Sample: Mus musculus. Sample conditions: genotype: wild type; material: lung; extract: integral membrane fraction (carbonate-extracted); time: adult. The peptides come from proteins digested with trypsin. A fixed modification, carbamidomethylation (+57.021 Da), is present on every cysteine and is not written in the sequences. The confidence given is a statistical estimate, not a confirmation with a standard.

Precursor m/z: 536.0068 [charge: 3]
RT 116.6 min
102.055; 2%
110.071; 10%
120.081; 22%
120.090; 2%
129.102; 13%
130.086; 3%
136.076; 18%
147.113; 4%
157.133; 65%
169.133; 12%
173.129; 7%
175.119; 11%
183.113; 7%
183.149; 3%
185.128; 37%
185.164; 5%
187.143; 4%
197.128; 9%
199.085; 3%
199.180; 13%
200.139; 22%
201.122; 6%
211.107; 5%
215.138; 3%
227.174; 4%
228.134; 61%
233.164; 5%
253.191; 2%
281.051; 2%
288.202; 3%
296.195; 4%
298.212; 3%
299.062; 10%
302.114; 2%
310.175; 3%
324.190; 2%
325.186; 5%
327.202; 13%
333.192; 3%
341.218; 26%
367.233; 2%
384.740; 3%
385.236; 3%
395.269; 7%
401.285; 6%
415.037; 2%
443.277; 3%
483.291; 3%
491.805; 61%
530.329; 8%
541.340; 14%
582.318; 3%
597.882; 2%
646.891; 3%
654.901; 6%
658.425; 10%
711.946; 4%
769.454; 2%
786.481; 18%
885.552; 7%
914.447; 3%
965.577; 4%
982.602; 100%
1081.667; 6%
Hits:
#1 ALLNLVPVQKELLR, probability 0.99
Mods: none
Mass error: +0.5 ppm
Bond coverage: 12 of 13
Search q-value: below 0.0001
From protein: Band 3 anion transport protein (Slc4a1, P04919)
Precursor neutral mass: 1604.999 Da
Order not shown by the fragments: A1-L2
What each peak is: 102.055: imm(E); 157.133: a2; 169.133: int. VP-CO; 175.119: y1; 185.128: b2; 197.128: int. VP; 199.180: int. LL-CO; 200.139: int. LN-CO; 227.174: int. LL; 228.134: int. LN; 288.202: y2; 296.195: int. VPV; 298.212: b3; 325.186: int. PVQ; 327.202: int. NLV; 341.218: int. LLN; 384.740: y6-H2O++; 385.236: y6-NH3++; 401.285: y3; 443.277: y7++; 483.291: y8-NH3++; 491.805: y8++; 530.329: y4; 541.340: y9++; 597.882: y10++; 654.901: y11++; 658.425: y5; 769.454: y6-NH3; 786.481: y6; 885.552: y7; 965.577: y8-NH3; 982.602: y8; 1081.667: y9